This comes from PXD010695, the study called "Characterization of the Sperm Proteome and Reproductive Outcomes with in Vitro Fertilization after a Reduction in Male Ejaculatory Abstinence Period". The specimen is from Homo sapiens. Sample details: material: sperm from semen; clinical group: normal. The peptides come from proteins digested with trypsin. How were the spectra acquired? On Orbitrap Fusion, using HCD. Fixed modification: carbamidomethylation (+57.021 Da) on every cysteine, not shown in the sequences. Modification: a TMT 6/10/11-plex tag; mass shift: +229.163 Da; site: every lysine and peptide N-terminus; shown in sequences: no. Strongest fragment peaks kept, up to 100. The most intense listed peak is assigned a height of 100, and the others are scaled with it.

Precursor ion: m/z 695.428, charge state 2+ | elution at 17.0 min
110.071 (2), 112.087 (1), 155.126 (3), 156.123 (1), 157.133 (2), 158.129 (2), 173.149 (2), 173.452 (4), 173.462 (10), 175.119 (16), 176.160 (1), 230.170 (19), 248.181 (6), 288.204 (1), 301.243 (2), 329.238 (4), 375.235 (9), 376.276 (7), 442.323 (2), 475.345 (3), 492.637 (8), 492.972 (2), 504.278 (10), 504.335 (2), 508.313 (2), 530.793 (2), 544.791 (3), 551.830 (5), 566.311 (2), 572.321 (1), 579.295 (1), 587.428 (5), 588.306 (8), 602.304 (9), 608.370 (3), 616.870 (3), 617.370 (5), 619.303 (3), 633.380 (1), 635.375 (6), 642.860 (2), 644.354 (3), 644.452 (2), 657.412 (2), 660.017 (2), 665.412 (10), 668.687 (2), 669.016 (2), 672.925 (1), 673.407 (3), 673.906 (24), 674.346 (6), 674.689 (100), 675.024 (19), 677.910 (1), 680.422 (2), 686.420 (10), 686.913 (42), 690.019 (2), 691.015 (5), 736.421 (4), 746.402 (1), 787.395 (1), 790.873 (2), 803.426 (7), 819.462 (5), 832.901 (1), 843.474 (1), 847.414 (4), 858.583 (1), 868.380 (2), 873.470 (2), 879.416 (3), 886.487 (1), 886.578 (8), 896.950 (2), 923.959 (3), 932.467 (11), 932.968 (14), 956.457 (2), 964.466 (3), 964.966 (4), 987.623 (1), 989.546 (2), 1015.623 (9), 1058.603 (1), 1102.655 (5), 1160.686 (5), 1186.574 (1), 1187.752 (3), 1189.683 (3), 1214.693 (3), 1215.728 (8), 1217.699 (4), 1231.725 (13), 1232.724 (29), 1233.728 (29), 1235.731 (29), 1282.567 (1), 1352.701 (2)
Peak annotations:
ion	m/z
immonium R-NH3	112.087
y1	175.119
whole tag	230.170
y2	288.204
y3	375.235
y4	504.278
b5++	508.313
b6++	551.830
b1	587.428
b7++	608.370
b2	644.452
prec-H2O++	686.420
prec-NH3++	686.913
y6	746.402
y7	803.426
a4	858.583
b4	886.578
a5	987.623
b5	1015.623
b6	1102.655
b7	1215.728
Assignment: KGIEESLR
ID confidence: 0.99
Modified residues: only the fixed ones
Chemical formula: C55[13C]8H110N14[15N]2O18
Calculated monoisotopic mass: 1388.8393 Da
Cleavages seen: 6 of 7
Protein match: Hydroxyacyl-coenzyme A dehydrogenase, mitochondrial (HADH, Q16836)
Species: Homo sapiens